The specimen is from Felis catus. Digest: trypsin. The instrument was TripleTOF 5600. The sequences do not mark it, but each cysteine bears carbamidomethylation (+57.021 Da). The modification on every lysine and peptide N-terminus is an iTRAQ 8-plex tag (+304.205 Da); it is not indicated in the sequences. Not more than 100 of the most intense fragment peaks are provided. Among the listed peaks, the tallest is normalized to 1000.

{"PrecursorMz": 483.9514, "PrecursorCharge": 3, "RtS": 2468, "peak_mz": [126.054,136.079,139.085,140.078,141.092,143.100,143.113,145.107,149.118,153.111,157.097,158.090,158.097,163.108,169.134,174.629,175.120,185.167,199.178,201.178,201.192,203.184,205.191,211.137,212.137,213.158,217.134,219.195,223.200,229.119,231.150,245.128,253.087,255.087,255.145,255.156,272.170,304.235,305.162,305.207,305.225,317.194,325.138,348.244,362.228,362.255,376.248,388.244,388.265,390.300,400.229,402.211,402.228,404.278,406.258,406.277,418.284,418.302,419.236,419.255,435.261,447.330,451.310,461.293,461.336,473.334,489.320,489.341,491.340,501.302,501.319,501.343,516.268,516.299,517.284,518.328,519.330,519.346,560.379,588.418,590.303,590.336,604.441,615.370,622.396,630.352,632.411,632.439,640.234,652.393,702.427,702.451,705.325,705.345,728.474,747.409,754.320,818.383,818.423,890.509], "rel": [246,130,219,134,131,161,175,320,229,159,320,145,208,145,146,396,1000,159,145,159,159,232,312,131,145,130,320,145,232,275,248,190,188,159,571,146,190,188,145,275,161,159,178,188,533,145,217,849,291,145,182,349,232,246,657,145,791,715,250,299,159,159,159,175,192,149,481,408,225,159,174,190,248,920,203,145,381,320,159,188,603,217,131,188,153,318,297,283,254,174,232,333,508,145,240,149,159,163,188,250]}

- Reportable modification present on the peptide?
  No, none.

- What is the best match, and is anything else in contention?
  TLLLDGNPFR (secure, 99%)

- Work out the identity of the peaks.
  - 158.090: y1-17
- 175.120: y1
- 305.162: y2-17
- 402.211: y3-17
- 406.258: b1
- 419.236: y3
- 491.340: a2
- 501.343: b2-18
- 519.346: b2
- 590.303: y5
- 604.441: a3
- 632.439: b3
- 705.325: y6
- 818.423: y7

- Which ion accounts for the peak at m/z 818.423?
  The peak at m/z 818.423 comes from y7, that is, the last 7 residues (LDGNPFR), charge 1+.

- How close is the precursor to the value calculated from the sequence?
  The theoretical m/z is 483.9504, which gives an error of +2.0 ppm.

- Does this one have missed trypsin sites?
  Missed cleavages: none.

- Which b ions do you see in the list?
  b1, b2 and b3.